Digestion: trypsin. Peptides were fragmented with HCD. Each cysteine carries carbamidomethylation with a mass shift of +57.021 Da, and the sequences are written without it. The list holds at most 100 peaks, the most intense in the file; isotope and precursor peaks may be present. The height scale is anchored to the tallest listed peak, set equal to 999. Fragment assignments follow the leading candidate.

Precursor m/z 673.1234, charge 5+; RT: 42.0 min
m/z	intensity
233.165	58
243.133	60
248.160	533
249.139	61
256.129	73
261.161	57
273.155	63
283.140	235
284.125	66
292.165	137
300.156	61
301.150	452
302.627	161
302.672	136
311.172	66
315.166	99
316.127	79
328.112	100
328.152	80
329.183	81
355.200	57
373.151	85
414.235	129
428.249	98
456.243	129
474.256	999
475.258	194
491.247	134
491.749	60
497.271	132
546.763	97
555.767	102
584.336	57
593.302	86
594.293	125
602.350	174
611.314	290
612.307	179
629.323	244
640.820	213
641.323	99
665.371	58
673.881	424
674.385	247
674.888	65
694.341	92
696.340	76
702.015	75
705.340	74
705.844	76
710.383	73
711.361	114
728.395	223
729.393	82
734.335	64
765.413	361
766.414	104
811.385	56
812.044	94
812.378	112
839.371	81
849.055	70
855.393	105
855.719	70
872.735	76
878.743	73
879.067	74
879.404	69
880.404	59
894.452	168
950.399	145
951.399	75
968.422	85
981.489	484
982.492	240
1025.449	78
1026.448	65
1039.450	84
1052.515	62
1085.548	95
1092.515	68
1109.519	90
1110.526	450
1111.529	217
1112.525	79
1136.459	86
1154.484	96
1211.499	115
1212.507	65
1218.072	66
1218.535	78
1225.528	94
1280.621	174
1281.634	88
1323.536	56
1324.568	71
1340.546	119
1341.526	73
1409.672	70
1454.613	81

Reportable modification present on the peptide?
None.

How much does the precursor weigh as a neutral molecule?
The value is 3360.581 Da, the product of (m/z − 1.00728) and 5.

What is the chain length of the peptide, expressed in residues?
It has 29 residues.

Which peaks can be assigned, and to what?
  248.160 y2
  474.256 y4
  602.350 y5
  765.413 y6
  894.452 y7
  981.489 y8
  491.247 y8(2+)
  1110.526 y9
  555.767 y9(2+)
  612.307 y10(2+)
  1280.621 y11
  640.820 y11(2+)
  1409.672 y12
  705.340 y12(2+)
  1109.519 y18(2+)
  812.044 y20(3+)
  878.743 y22(3+)
  301.150 b3
  414.235 b4
  629.323 b6
  728.395 b7
  456.243 y4-18
  584.336 y5-18
  1092.515 y9-18
  546.763 y9-18(2+)
  696.340 y12-18(2+)
  283.140 b3-18
  284.125 b3-17
  497.271 b5-18
  611.314 b6-18
  710.383 b7-18
  711.361 b7-17
  273.155 a3
  243.133 internal LE
  292.165 internal YK
  300.156 internal VAE
  311.172 internal LTN-18
  315.166 internal TNV
  316.127 internal WE
  328.152 internal PET
  329.183 internal LTN
  355.200 internal KPE
  373.151 internal WEG
  428.249 internal VLTN
  475.258 y4 isotope
  491.749 y8(2+) isotope
  641.323 y11(2+) isotope
  705.844 y12(2+) isotope
  729.393 b7 isotope
  766.414 y6 isotope
  812.378 y20(3+) isotope
  982.492 y8 isotope
  1111.529 y9 isotope
  1112.525 y9 2nd isotope
  1281.634 y11 isotope

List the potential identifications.
1. NSVLTNVAETDDGRFFWEGLESEYKPETK | 99%